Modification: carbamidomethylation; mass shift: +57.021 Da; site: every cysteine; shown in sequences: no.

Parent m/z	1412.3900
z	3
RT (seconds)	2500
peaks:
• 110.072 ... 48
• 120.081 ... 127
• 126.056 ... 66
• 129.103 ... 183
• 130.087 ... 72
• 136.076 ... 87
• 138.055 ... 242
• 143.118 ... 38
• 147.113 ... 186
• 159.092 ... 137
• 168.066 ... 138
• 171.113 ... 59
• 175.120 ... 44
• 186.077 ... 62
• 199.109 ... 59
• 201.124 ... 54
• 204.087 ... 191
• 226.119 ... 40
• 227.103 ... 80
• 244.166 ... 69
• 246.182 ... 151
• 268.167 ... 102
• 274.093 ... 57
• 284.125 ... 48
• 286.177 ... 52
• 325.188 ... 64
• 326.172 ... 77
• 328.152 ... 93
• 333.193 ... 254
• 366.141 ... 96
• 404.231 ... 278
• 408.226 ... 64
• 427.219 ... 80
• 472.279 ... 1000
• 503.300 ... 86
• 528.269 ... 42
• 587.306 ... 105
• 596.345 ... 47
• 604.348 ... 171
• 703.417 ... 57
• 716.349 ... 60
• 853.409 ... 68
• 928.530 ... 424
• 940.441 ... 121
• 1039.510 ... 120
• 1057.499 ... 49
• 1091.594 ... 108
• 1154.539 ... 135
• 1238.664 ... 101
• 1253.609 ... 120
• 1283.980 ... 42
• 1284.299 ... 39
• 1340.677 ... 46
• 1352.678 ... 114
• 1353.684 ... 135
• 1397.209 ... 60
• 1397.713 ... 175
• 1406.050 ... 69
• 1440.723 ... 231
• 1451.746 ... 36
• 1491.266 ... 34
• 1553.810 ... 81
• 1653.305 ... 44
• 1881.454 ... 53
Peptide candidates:
#1 ANPTVTLFPPSSEELQANKATLVCLISDFYPGAVTVAWK (prob. 90%)
Modified residues: only the fixed ones
Chemical formula: C194H300N46O58S
Share of listed intensity explained: 40%
Measured neutral mass: 4234.148 Da
Matched peaks: 120.08: imm(F), 129.10: y1-H2O, 130.09: y1-NH3, 136.08: imm(Y), 147.11: y1, 159.09: imm(W), 226.12: int PGA, 268.17: int ATL-H2O, 286.18: int ATL, 325.19: int PGAV, 333.19: y2, 404.23: y3, 503.30: y4, 604.35: y5, 703.42: y6, 928.53: y9, 1091.59: y10, 1238.66: y11, 1353.68: y12, 1440.72: y13, 1553.81: y14

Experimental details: The origin of the sample is Homo sapiens. Proteins were subjected to digestion with trypsin. The fragments were produced by HCD.